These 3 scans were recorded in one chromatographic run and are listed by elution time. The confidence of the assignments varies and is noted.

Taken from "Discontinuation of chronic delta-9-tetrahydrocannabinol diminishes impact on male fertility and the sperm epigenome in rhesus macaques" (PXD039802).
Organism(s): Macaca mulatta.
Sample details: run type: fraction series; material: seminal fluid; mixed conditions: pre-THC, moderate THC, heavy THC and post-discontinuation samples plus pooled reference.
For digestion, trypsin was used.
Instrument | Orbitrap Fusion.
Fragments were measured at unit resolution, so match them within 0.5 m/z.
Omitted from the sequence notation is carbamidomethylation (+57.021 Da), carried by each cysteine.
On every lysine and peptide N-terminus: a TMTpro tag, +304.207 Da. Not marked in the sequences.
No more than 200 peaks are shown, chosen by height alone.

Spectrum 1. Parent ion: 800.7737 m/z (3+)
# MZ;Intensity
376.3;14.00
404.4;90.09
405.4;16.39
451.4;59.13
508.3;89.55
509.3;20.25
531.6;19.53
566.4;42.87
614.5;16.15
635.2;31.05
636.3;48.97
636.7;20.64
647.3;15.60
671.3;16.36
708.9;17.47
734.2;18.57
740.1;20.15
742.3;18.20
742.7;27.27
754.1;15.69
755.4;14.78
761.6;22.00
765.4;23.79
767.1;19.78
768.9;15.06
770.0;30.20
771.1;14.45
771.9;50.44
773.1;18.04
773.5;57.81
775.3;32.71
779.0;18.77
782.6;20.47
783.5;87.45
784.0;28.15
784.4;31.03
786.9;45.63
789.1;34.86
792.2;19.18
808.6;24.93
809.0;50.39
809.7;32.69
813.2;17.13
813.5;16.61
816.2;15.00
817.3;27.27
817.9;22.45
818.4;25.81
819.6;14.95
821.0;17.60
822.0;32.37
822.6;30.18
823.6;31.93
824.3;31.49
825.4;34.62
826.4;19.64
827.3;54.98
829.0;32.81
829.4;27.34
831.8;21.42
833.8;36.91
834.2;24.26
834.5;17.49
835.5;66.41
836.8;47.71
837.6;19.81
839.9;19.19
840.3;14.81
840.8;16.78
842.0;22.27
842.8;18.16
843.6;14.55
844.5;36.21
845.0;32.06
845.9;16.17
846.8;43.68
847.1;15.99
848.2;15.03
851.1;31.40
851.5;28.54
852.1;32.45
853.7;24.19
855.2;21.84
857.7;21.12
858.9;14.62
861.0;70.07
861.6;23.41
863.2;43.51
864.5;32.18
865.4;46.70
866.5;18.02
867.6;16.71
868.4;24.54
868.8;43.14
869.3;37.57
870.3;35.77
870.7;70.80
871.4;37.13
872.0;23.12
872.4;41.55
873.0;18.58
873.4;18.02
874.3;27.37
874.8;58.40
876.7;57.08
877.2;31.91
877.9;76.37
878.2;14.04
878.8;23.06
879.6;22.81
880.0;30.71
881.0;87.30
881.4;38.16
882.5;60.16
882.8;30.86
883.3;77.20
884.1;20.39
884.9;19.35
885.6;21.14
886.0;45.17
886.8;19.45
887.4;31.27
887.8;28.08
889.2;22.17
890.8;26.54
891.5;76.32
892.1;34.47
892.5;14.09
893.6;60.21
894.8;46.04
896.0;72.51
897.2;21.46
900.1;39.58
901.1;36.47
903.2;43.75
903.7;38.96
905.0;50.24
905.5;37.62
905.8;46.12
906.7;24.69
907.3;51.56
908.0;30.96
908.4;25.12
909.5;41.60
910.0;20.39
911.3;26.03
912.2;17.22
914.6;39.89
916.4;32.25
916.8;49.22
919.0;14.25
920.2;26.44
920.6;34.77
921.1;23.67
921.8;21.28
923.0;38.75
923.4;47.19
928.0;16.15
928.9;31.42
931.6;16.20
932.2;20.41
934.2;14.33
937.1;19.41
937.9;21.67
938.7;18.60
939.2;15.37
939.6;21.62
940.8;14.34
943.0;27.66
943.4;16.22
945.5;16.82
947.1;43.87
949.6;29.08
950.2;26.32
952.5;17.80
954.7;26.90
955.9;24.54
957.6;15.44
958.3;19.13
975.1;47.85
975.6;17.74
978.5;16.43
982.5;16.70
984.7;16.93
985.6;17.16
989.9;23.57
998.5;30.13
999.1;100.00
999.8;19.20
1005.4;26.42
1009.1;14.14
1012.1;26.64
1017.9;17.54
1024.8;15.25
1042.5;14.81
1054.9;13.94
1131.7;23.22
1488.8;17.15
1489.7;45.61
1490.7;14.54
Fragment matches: 451.4 = y1 +K | 508.3 = y2 +G | 636.3 = y3 +Q | 783.5 = y4 +F | 829.4 = y11²⁺ | 950.2 = y13²⁺ +LQ | 998.5 = y14²⁺ +P | 404.4 = b1 +V | 614.5 = b3 +PL | 984.7 = b6 +QQN | 1131.7 = b7 +F | 566.4 = b7²⁺ | 1488.8 = b10 +QDN | 809.0 = b11²⁺ +Q | 882.5 = b12²⁺ +F | 975.1 = b14²⁺ +QG | 376.3 = a1 | 765.4 = y10²⁺ or y4-H2O | 893.6 = y12²⁺ or y5-H2O | 405.4 = b1 M+1 | 509.3 = y2 M+1
Proposed sequence: VPLQQNFQDNQFQGK at M+1 (90%)

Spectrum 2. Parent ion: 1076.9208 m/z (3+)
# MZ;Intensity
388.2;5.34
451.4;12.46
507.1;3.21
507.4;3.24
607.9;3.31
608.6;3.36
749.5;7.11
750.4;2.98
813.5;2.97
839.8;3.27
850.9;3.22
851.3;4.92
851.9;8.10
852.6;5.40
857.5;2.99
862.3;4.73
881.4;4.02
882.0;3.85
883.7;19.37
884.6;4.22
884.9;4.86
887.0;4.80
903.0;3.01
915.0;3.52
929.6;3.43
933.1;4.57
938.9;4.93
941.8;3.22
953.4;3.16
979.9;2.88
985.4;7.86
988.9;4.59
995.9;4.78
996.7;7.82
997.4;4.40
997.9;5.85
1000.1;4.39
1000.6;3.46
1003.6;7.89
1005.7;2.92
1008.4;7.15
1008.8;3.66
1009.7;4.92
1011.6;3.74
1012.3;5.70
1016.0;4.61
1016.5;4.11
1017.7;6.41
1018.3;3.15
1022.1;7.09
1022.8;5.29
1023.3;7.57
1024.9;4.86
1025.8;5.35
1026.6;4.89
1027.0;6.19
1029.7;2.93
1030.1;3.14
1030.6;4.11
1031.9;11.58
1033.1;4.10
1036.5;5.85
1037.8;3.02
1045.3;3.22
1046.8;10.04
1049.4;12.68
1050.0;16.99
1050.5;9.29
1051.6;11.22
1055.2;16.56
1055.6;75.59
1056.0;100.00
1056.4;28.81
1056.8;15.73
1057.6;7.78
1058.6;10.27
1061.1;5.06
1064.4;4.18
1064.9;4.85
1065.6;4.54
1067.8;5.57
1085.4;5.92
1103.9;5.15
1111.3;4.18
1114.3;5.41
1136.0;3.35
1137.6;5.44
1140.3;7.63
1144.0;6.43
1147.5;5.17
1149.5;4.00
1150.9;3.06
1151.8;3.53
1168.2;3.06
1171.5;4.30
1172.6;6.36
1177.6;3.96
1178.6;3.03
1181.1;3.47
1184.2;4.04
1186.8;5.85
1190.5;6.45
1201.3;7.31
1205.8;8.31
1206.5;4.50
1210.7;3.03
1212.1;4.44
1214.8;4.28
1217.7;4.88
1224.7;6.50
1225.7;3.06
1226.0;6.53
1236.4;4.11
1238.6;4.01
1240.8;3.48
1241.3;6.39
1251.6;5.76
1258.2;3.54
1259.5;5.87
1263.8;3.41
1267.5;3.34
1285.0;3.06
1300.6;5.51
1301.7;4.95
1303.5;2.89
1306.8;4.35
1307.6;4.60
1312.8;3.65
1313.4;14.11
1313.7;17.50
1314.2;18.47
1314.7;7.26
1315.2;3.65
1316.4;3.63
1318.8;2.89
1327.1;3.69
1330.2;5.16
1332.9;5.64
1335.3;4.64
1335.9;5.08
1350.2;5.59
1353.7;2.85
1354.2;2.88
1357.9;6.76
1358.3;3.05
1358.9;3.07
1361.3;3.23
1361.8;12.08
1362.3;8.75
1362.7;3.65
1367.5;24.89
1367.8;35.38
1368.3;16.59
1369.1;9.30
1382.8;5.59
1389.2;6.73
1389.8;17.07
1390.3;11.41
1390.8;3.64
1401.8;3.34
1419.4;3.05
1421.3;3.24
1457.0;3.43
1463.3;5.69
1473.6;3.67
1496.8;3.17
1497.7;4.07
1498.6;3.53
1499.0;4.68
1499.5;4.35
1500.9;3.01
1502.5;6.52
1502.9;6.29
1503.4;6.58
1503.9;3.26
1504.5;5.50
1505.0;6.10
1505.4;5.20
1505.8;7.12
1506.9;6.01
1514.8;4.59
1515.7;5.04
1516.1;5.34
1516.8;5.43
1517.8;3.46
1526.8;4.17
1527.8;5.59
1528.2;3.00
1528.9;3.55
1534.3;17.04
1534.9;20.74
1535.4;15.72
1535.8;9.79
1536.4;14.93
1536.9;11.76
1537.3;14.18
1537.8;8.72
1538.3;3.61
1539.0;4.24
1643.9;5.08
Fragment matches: 451.4 = y1 +K | 883.7 = y2 +K | 996.7 = y3 +L | 1067.8 = y4 +A | 1214.8 = y5 +M[Oxidation] | 1171.5 = b7 | 1300.6 = b8 +E | 1401.8 = b9 +T | 884.6 = y2 M+1 | 1301.7 = b8 M+1
Proposed sequence: SDLEMQYETLQEELM[Oxidation]ALKK at M+1 (35%) or SDLEMQ[Deamidated]YETLQEELM[Oxidation]ALKK (30%) or SDLEMQYETLQ[Deamidated]EELM[Oxidation]ALKK (5%)

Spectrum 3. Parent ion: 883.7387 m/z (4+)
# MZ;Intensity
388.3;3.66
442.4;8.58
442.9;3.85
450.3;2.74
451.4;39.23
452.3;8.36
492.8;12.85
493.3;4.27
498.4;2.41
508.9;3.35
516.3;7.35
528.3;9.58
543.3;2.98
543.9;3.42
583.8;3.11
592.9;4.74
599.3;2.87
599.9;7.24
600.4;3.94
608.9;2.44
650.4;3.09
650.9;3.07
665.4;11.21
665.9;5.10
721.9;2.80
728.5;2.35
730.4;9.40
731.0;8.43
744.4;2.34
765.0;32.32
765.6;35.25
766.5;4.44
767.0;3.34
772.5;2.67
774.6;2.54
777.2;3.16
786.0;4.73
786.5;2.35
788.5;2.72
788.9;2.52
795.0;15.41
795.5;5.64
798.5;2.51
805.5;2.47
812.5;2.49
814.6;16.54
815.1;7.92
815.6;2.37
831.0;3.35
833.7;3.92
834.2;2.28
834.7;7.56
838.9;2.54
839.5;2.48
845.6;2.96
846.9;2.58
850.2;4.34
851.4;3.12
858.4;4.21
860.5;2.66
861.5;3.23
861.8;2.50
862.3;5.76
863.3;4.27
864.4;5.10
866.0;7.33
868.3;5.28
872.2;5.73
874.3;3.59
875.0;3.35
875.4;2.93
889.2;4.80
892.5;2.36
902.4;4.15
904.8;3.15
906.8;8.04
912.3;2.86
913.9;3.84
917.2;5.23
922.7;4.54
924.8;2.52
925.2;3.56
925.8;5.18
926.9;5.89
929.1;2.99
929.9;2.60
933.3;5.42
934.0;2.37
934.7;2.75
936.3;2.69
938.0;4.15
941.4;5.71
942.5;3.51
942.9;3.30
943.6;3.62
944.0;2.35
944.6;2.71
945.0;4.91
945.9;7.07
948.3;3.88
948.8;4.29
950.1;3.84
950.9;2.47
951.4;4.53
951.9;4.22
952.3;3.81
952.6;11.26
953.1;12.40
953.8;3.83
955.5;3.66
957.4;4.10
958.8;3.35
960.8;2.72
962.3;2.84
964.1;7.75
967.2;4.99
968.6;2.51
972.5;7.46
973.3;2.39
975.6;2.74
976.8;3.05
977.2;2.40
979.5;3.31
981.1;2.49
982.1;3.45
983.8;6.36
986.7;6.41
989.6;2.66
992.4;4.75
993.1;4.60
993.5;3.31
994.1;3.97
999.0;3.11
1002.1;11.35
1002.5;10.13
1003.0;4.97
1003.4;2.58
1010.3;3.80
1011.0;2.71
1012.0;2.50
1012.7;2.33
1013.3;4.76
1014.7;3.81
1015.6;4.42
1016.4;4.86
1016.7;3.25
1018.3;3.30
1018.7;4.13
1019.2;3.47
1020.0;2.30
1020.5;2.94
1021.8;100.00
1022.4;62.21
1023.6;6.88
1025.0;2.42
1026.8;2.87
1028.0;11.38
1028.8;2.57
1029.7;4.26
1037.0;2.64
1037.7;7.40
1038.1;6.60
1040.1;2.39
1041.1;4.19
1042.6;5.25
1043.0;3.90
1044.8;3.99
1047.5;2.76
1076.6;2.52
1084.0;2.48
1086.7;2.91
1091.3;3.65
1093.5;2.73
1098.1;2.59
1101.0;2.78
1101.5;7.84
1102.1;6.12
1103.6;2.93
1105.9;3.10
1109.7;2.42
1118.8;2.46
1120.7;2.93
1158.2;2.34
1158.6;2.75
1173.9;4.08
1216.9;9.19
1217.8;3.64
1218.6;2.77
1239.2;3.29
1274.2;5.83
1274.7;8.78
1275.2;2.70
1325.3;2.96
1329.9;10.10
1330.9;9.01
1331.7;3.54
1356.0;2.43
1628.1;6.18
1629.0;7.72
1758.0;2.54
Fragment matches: 451.4 = y1 +K | 442.4 = y2²⁺ +K | 492.8 = y3²⁺ +T | 730.4 = y7²⁺ | 795.0 = y8²⁺ +E | 1002.1 = y11²⁺ +VEW | 788.5 = b4 | 1216.9 = b8 | 1329.9 = b9 +I | 665.4 = b9²⁺ | 765.0 = b11²⁺ +QA | 1628.1 = b12 +V | 814.6 = b12²⁺ | 528.3 = b2-H2O or y4²⁺ | 952.6 = y10²⁺ or y19-H2O³⁺ | 452.3 = y1 M+1 | 1217.8 = b8 M+1 | 1330.9 = b9 M+1 | 1629.0 = b12 M+1
Proposed sequence: LQLEDLSLIQAVEWECDEATKK at M+1 (90%)